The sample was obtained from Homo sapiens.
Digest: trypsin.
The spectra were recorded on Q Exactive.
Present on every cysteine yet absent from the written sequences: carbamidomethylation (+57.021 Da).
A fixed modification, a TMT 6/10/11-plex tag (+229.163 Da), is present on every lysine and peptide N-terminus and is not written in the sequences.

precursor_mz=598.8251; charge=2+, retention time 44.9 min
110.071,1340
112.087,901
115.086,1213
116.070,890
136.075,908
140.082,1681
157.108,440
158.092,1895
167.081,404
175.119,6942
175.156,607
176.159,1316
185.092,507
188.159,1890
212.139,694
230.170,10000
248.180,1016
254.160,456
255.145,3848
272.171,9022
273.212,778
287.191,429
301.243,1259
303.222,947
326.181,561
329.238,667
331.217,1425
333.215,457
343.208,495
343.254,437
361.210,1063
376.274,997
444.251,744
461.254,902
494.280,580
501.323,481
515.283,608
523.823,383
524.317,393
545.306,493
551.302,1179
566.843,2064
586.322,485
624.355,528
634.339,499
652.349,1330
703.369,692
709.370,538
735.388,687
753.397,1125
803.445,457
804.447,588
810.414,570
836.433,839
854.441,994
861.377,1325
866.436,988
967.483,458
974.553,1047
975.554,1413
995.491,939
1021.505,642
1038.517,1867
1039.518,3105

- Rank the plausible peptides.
  TYGTTTAPR - 99%

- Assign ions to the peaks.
  112.087 [R-NH3 immonium], 136.075 [Y immonium], 157.108 [y1-H2O+], 158.092 [y1-NH3+], 175.119 [y1+], 230.170 [intact tag], 254.160 [y2-H2O+], 255.145 [y2-NH3+], 272.171 [y2+], 303.222 [a1+], 326.181 [y3-NH3+], 331.217 [b1+], 343.208 [y3+], 444.251 [y4+], 494.280 [b2+], 545.306 [y5+], 551.302 [b3+], 624.355 [a4+], 634.339 [b4-H2O+], 652.349 [b4+], 703.369 [y7+], 735.388 [b5-H2O+], 753.397 [b5+], 836.433 [b6-H2O+], 854.441 [b6+], 866.436 [y8+]